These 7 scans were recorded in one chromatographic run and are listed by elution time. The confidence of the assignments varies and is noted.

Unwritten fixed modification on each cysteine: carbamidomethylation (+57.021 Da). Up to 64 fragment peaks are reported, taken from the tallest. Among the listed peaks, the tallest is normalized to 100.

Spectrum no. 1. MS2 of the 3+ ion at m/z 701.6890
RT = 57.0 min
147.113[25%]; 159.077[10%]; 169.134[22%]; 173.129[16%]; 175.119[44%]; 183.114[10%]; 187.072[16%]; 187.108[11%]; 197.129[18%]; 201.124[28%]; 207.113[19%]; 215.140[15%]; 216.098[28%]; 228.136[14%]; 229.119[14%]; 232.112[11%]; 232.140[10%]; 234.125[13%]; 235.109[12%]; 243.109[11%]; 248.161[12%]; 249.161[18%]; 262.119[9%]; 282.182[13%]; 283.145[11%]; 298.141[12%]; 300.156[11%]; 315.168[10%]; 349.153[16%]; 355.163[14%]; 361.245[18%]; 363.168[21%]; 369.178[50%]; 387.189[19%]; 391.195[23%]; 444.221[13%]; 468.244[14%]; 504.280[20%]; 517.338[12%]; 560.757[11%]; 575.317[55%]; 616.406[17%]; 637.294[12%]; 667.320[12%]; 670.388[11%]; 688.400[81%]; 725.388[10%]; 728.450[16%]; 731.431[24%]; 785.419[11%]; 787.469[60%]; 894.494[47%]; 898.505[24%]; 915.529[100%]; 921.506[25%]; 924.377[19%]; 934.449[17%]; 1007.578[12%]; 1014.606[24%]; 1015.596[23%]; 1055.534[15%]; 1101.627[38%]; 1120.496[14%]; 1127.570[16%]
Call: TNFYAEQGGQIYDVGVLTK
How sure: 0.99
PTMs: none | Theoretical neutral mass: 2102.0320 Da | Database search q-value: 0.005
Ion assignments:
147.113[25%] <y1>; 159.077[10%] <?>; 169.134[22%] <?>; 173.129[16%] <?>; 175.119[44%] <?>; 183.114[10%] <?>; 187.072[16%] <?>; 187.108[11%] <?>; 197.129[18%] <?>; 201.124[28%] <?>; 207.113[19%] <?>; 215.140[15%] <?>; 216.098[28%] <b2>; 228.136[14%] <?>; 229.119[14%] <?>; 232.112[11%] <?>; 232.140[10%] <?>; 234.125[13%] <?>; 235.109[12%] <?>; 243.109[11%] <?>; 248.161[12%] <y2>; 249.161[18%] <?>; 262.119[9%] <?>; 282.182[13%] <?>; 283.145[11%] <?>; 298.141[12%] <?>; 300.156[11%] <?>; 315.168[10%] <?>; 349.153[16%] <?>; 355.163[14%] <?>; 361.245[18%] <y3>; 363.168[21%] <b3>; 369.178[50%] <?>; 387.189[19%] <?>; 391.195[23%] <?>; 444.221[13%] <?>; 468.244[14%] <?>; 504.280[20%] <?>; 517.338[12%] <y5>; 560.757[11%] <?>; 575.317[55%] <?>; 616.406[17%] <y6>; 637.294[12%] <?>; 667.320[12%] <?>; 670.388[11%] <?>; 688.400[81%] <?>; 725.388[10%] <?>; 728.450[16%] <?>; 731.431[24%] <y7>; 785.419[11%] <?>; 787.469[60%] <?>; 894.494[47%] <y8>; 898.505[24%] <?>; 915.529[100%] <?>; 921.506[25%] <?>; 924.377[19%] <?>; 934.449[17%] <?>; 1007.578[12%] <y9>; 1014.606[24%] <?>; 1015.596[23%] <?>; 1055.534[15%] <?>; 1101.627[38%] <?>; 1120.496[14%] <?>; 1127.570[16%] <?>
Probably co-isolated: ADLSVQVIALTDR, charge 2, m/z 700.89; its peaks: y1 175.12, b2 187.07, b3 300.16, b4 387.19, y3 391.20, y4 504.28, y5 575.32, y6 688.40, y7 787.47, y8 915.53, y10 1101.63

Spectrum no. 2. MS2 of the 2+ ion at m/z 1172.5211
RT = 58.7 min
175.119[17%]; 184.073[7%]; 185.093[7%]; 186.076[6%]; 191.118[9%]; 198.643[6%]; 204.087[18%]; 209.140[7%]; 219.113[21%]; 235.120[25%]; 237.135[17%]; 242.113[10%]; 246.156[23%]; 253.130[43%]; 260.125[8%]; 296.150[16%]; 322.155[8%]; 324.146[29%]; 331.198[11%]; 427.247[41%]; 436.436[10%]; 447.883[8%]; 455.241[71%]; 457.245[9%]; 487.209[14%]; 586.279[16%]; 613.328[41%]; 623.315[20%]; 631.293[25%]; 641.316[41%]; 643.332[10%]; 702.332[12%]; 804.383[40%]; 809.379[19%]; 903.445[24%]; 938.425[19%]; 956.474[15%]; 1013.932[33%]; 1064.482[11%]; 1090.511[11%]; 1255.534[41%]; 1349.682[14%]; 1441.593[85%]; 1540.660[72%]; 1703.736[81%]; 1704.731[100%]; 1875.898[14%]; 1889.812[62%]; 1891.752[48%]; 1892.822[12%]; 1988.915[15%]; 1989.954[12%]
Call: AFVHWYVGEGMEEGEFTEAR
How sure: 0.99
PTMs: none | Theoretical neutral mass: 2343.0266 Da | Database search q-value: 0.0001
Ion assignments:
175.119[17%] <y1>; 184.073[7%] <?>; 185.093[7%] <?>; 186.076[6%] <?>; 191.118[9%] <a2>; 198.643[6%] <?>; 204.087[18%] <?>; 209.140[7%] <internal-VH-CO>; 219.113[21%] <b2>; 235.120[25%] <?>; 237.135[17%] <internal-VH>; 242.113[10%] <?>; 246.156[23%] <y2>; 253.130[43%] <?>; 260.125[8%] <?>; 296.150[16%] <internal-HW-CO>; 322.155[8%] <?>; 324.146[29%] <internal-HW>; 331.198[11%] <?>; 427.247[41%] <a4>; 436.436[10%] <?>; 447.883[8%] <?>; 455.241[71%] <b4>; 457.245[9%] <?>; 487.209[14%] <internal-HWY>; 586.279[16%] <internal-VHWY>; 613.328[41%] <a5>; 623.315[20%] <y5>; 631.293[25%] <?>; 641.316[41%] <b5>; 643.332[10%] <?>; 702.332[12%] <?>; 804.383[40%] <b6>; 809.379[19%] <y7>; 903.445[24%] <b7>; 938.425[19%] <y8>; 956.474[15%] <?>; 1013.932[33%] <y17++>; 1064.482[11%] <?>; 1090.511[11%] <?>; 1255.534[41%] <y11>; 1349.682[14%] <?>; 1441.593[85%] <y13>; 1540.660[72%] <y14>; 1703.736[81%] <y15>; 1704.731[100%] <y15 iso1>; 1875.898[14%] <?>; 1889.812[62%] <y16>; 1891.752[48%] <?>; 1892.822[12%] <?>; 1988.915[15%] <?>; 1989.954[12%] <?>

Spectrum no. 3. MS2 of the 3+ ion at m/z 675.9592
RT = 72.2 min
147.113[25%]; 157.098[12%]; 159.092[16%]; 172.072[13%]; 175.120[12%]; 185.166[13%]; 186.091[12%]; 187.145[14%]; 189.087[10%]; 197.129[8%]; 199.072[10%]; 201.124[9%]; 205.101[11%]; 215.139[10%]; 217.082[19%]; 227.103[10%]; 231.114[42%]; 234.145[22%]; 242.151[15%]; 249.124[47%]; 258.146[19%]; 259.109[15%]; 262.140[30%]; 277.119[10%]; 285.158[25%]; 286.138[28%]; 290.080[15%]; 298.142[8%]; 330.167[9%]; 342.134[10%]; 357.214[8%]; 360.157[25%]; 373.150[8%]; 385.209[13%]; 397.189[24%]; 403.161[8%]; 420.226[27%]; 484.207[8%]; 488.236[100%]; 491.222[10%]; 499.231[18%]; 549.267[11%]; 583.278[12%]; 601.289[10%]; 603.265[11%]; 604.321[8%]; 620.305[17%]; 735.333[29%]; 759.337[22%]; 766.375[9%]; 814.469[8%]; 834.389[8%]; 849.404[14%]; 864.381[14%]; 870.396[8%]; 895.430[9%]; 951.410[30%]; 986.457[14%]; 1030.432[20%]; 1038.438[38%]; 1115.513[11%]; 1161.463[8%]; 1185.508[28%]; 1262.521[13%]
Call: EFTMCEIEHFVDPEDK
How sure: 0.99
PTMs: only the fixed ones | Theoretical neutral mass: 2024.8496 Da | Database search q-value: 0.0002
Ion assignments:
147.113[25%] <y1>; 157.098[12%] <?>; 159.092[16%] <?>; 172.072[13%] <?>; 175.120[12%] <?>; 185.166[13%] <?>; 186.091[12%] <?>; 187.145[14%] <?>; 189.087[10%] <?>; 197.129[8%] <?>; 199.072[10%] <?>; 201.124[9%] <?>; 205.101[11%] <?>; 215.139[10%] <?>; 217.082[19%] <?>; 227.103[10%] <?>; 231.114[42%] <?>; 234.145[22%] <?>; 242.151[15%] <?>; 249.124[47%] <a2>; 258.146[19%] <?>; 259.109[15%] <b2-H2O>; 262.140[30%] <y2>; 277.119[10%] <b2>; 285.158[25%] <?>; 286.138[28%] <?>; 290.080[15%] <?>; 298.142[8%] <?>; 330.167[9%] <?>; 342.134[10%] <?>; 357.214[8%] <?>; 360.157[25%] <b3-H2O>; 373.150[8%] <?>; 385.209[13%] <?>; 397.189[24%] <?>; 403.161[8%] <?>; 420.226[27%] <?>; 484.207[8%] <?>; 488.236[100%] <y4>; 491.222[10%] <?>; 499.231[18%] <internal-HFVD>; 549.267[11%] <?>; 583.278[12%] <?>; 601.289[10%] <?>; 603.265[11%] <y5>; 604.321[8%] <?>; 620.305[17%] <?>; 735.333[29%] <?>; 759.337[22%] <y12++>; 766.375[9%] <?>; 814.469[8%] <?>; 834.389[8%] <?>; 849.404[14%] <y7>; 864.381[14%] <?>; 870.396[8%] <?>; 895.430[9%] <?>; 951.410[30%] <?>; 986.457[14%] <y8>; 1030.432[20%] <?>; 1038.438[38%] <?>; 1115.513[11%] <y9>; 1161.463[8%] <?>; 1185.508[28%] <?>; 1262.521[13%] <?>
Probably co-isolated: NGLVSEIQFSSEDAEWSK, charge 3, m/z 675.98; its peaks: b2 172.07, y2 234.15, b3 285.16, y3 420.23, y4 549.27, y5 620.31, y6 735.33, y7 864.38, y8 951.41, y9 1038.44, y10 1185.51

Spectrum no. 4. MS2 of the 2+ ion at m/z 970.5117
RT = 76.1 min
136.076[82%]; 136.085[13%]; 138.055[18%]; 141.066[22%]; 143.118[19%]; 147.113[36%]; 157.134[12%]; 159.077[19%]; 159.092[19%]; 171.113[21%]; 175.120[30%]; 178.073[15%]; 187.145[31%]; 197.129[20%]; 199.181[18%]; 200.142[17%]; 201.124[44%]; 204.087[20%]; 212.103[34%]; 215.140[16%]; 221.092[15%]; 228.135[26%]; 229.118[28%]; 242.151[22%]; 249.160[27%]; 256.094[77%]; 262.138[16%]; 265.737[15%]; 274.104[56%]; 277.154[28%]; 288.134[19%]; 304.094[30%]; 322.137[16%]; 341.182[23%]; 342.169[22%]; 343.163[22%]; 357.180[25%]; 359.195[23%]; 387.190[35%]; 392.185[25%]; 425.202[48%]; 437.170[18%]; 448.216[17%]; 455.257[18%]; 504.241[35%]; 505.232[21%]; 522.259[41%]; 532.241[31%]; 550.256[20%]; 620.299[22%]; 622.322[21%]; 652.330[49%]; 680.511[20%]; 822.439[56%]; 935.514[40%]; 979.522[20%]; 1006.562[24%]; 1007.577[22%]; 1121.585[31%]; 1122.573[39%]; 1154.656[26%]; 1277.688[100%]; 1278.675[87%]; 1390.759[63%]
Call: GTDLYLGVDALGLNIYDK
How sure: 0.99
PTMs: none | Theoretical neutral mass: 1938.9939 Da | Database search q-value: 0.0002
Ion assignments:
136.076[82%] <immonium Y>; 136.085[13%] <?>; 138.055[18%] <?>; 141.066[22%] <b2-H2O>; 143.118[19%] <internal-LG-CO>; 147.113[36%] <y1>; 157.134[12%] <?>; 159.077[19%] <b2>; 159.092[19%] <?>; 171.113[21%] <internal-LG>; 175.120[30%] <?>; 178.073[15%] <?>; 187.145[31%] <?>; 197.129[20%] <?>; 199.181[18%] <?>; 200.142[17%] <internal-LN-CO>; 201.124[44%] <internal-DL-CO>; 204.087[20%] <?>; 212.103[34%] <?>; 215.140[16%] <?>; 221.092[15%] <?>; 228.135[26%] <internal-LN>; 229.118[28%] <internal-DL>; 242.151[22%] <internal-ALG>; 249.160[27%] <internal-LY-CO>; 256.094[77%] <b3-H2O>; 262.138[16%] <y2>; 265.737[15%] <?>; 274.104[56%] <b3>; 277.154[28%] <internal-LY>; 288.134[19%] <?>; 304.094[30%] <?>; 322.137[16%] <?>; 341.182[23%] <?>; 342.169[22%] <?>; 343.163[22%] <internal-GVDA>; 357.180[25%] <internal-DALG>; 359.195[23%] <a4>; 387.190[35%] <b4>; 392.185[25%] <internal-DLY>; 425.202[48%] <y3>; 437.170[18%] <?>; 448.216[17%] <?>; 455.257[18%] <?>; 504.241[35%] <?>; 505.232[21%] <?>; 522.259[41%] <a5>; 532.241[31%] <b5-H2O>; 550.256[20%] <b5>; 620.299[22%] <?>; 622.322[21%] <?>; 652.330[49%] <y5>; 680.511[20%] <?>; 822.439[56%] <y7>; 935.514[40%] <y8>; 979.522[20%] <?>; 1006.562[24%] <y9>; 1007.577[22%] <?>; 1121.585[31%] <y10>; 1122.573[39%] <?>; 1154.656[26%] <?>; 1277.688[100%] <y12>; 1278.675[87%] <?>; 1390.759[63%] <y13>

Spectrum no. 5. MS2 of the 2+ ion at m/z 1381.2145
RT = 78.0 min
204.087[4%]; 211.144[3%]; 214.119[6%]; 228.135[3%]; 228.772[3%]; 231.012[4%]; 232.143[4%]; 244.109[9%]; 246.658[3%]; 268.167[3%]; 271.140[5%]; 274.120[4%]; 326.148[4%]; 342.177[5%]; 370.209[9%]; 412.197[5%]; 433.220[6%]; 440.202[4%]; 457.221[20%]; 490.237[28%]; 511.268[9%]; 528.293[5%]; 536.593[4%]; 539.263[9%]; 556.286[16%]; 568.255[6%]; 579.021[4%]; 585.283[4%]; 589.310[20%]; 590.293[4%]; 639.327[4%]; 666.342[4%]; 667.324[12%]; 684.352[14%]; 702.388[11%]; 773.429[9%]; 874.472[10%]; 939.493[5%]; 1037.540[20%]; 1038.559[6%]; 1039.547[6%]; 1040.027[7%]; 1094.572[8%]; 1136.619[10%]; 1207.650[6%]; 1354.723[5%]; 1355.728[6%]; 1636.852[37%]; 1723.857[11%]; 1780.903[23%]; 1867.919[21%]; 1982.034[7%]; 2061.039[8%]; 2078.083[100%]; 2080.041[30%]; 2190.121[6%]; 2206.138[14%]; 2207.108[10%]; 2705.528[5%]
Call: WGVNVQPLSGSPANFAVYTAIVGSNGR
How sure: 0.99
PTMs: none | Theoretical neutral mass: 2760.3984 Da | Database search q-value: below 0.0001
Ion assignments:
204.087[4%] <?>; 211.144[3%] <internal-PL>; 214.119[6%] <internal-VN>; 228.135[3%] <internal-VQ>; 228.772[3%] <?>; 231.012[4%] <?>; 232.143[4%] <y2>; 244.109[9%] <b2>; 246.658[3%] <?>; 268.167[3%] <?>; 271.140[5%] <internal-GVN>; 274.120[4%] <?>; 326.148[4%] <?>; 342.177[5%] <internal-NVQ>; 370.209[9%] <internal-GVNV>; 412.197[5%] <?>; 433.220[6%] <y4>; 440.202[4%] <?>; 457.221[20%] <b4>; 490.237[28%] <y5>; 511.268[9%] <?>; 528.293[5%] <a5>; 536.593[4%] <?>; 539.263[9%] <b5-NH3>; 556.286[16%] <b5>; 568.255[6%] <?>; 579.021[4%] <?>; 585.283[4%] <?>; 589.310[20%] <y6>; 590.293[4%] <?>; 639.327[4%] <?>; 666.342[4%] <b6-H2O>; 667.324[12%] <b6-NH3>; 684.352[14%] <b6>; 702.388[11%] <y7>; 773.429[9%] <y8>; 874.472[10%] <y9>; 939.493[5%] <?>; 1037.540[20%] <y10>; 1038.559[6%] <?>; 1039.547[6%] <y21++>; 1040.027[7%] <?>; 1094.572[8%] <y22-H2O++>; 1136.619[10%] <y11>; 1207.650[6%] <y12>; 1354.723[5%] <y13>; 1355.728[6%] <y13 iso1>; 1636.852[37%] <y16>; 1723.857[11%] <y17>; 1780.903[23%] <y18>; 1867.919[21%] <y19>; 1982.034[7%] <?>; 2061.039[8%] <y21-NH3>; 2078.083[100%] <y21>; 2080.041[30%] <?>; 2190.121[6%] <?>; 2206.138[14%] <y22>; 2207.108[10%] <?>; 2705.528[5%] <?>

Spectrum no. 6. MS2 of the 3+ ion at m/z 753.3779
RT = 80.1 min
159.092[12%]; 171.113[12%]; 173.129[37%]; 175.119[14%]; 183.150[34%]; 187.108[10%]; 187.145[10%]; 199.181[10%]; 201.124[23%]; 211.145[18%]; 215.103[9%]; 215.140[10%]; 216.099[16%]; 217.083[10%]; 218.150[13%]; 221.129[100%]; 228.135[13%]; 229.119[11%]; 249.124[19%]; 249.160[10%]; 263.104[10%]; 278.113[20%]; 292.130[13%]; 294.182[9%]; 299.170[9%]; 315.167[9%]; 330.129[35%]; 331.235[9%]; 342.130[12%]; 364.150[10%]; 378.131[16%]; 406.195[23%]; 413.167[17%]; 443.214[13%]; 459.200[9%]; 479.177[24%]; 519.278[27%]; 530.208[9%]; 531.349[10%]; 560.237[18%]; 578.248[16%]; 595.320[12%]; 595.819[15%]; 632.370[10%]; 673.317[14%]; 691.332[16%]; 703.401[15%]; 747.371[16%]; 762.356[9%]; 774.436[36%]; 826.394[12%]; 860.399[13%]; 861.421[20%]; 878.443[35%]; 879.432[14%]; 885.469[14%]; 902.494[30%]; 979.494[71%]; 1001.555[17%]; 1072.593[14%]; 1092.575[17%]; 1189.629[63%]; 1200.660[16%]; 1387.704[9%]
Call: AVANETGSFFFLINGPEVMSK
How sure: 0.60
Ion assignments:
159.092[12%] <?>; 171.113[12%] <b2>; 173.129[37%] <?>; 175.119[14%] <?>; 183.150[34%] <?>; 187.108[10%] <?>; 187.145[10%] <?>; 199.181[10%] <?>; 201.124[23%] <?>; 211.145[18%] <?>; 215.103[9%] <?>; 215.140[10%] <?>; 216.099[16%] <?>; 217.083[10%] <?>; 218.150[13%] <?>; 221.129[100%] <?>; 228.135[13%] <?>; 229.119[11%] <?>; 249.124[19%] <?>; 249.160[10%] <?>; 263.104[10%] <?>; 278.113[20%] <?>; 292.130[13%] <?>; 294.182[9%] <?>; 299.170[9%] <?>; 315.167[9%] <?>; 330.129[35%] <?>; 331.235[9%] <?>; 342.130[12%] <?>; 364.150[10%] <?>; 378.131[16%] <?>; 406.195[23%] <?>; 413.167[17%] <?>; 443.214[13%] <?>; 459.200[9%] <?>; 479.177[24%] <?>; 519.278[27%] <?>; 530.208[9%] <?>; 531.349[10%] <?>; 560.237[18%] <?>; 578.248[16%] <?>; 595.320[12%] <?>; 595.819[15%] <?>; 632.370[10%] <?>; 673.317[14%] <y6-NH3>; 691.332[16%] <?>; 703.401[15%] <?>; 747.371[16%] <y7>; 762.356[9%] <?>; 774.436[36%] <?>; 826.394[12%] <?>; 860.399[13%] <?>; 861.421[20%] <y8>; 878.443[35%] <y16-H2O++>; 879.432[14%] <?>; 885.469[14%] <?>; 902.494[30%] <?>; 979.494[71%] <?>; 1001.555[17%] <?>; 1072.593[14%] <?>; 1092.575[17%] <?>; 1189.629[63%] <?>; 1200.660[16%] <?>; 1387.704[9%] <?>

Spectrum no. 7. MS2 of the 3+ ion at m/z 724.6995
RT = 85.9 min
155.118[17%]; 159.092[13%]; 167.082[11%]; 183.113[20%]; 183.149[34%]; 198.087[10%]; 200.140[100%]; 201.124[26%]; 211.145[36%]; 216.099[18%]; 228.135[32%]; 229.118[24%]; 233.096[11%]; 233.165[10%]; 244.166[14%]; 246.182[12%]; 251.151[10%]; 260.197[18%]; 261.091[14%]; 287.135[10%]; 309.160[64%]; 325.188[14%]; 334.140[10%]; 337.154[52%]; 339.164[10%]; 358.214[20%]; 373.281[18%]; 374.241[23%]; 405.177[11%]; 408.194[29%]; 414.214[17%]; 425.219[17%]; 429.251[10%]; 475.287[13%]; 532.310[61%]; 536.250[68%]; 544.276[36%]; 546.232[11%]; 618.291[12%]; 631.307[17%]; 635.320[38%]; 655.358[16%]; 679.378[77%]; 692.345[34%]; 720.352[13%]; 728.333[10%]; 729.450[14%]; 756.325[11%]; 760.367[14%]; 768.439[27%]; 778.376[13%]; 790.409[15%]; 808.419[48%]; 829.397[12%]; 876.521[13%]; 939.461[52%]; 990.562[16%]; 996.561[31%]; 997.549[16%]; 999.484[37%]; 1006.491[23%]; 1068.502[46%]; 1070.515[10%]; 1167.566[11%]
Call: NLPIFADSFVEMEFGTGAVK
How sure: 0.99
PTMs: none | Theoretical neutral mass: 2171.0609 Da | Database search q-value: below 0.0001
Ion assignments:
155.118[17%] <?>; 159.092[13%] <?>; 167.082[11%] <?>; 183.113[20%] <?>; 183.149[34%] <?>; 198.087[10%] <internal-GTG-H2O>; 200.140[100%] <a2>; 201.124[26%] <?>; 211.145[36%] <?>; 216.099[18%] <internal-GTG>; 228.135[32%] <b2>; 229.118[24%] <?>; 233.096[11%] <?>; 233.165[10%] <?>; 244.166[14%] <?>; 246.182[12%] <y2>; 251.151[10%] <?>; 260.197[18%] <?>; 261.091[14%] <?>; 287.135[10%] <internal-GTGA>; 309.160[64%] <?>; 325.188[14%] <b3>; 334.140[10%] <internal-FAD>; 337.154[52%] <?>; 339.164[10%] <?>; 358.214[20%] <internal-PIF>; 373.281[18%] <?>; 374.241[23%] <y4>; 405.177[11%] <?>; 408.194[29%] <?>; 414.214[17%] <?>; 425.219[17%] <?>; 429.251[10%] <internal-PIFA>; 475.287[13%] <y5>; 532.310[61%] <y6>; 536.250[68%] <?>; 544.276[36%] <internal-PIFAD>; 546.232[11%] <?>; 618.291[12%] <?>; 631.307[17%] <internal-PIFADS>; 635.320[38%] <?>; 655.358[16%] <?>; 679.378[77%] <y7>; 692.345[34%] <?>; 720.352[13%] <?>; 728.333[10%] <?>; 729.450[14%] <?>; 756.325[11%] <?>; 760.367[14%] <?>; 768.439[27%] <?>; 778.376[13%] <?>; 790.409[15%] <y8-H2O>; 808.419[48%] <y8>; 829.397[12%] <?>; 876.521[13%] <?>; 939.461[52%] <y9>; 990.562[16%] <?>; 996.561[31%] <?>; 997.549[16%] <?>; 999.484[37%] <?>; 1006.491[23%] <?>; 1068.502[46%] <y10>; 1070.515[10%] <?>; 1167.566[11%] <y11>

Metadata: Protease: trypsin. Tandem mass spectra were obtained by HCD.